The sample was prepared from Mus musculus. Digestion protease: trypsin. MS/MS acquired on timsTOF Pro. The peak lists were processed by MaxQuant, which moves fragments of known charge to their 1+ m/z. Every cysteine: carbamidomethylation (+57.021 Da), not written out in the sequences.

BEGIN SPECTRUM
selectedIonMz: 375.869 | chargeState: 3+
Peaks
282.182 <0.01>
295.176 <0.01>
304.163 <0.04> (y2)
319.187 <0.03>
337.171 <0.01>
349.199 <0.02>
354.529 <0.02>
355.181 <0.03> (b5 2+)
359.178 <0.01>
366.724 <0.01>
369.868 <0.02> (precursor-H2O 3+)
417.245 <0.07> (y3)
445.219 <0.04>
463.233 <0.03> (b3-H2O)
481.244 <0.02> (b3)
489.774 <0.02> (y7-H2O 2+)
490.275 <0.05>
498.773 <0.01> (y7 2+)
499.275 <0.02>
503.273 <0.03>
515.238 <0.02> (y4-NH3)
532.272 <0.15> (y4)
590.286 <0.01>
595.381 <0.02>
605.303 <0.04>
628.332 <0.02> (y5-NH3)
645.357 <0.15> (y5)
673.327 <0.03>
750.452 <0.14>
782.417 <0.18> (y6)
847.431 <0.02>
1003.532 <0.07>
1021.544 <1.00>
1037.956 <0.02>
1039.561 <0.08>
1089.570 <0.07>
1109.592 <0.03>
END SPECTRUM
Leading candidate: EK(hib)HLDLER
Chance of being right: 0.90
Calculated monoisotopic mass: 1124.5826 Da
Source protein: Adenosine kinase (Adk, P55264)
Residues: 163-170
Order taken from the database: E7-R8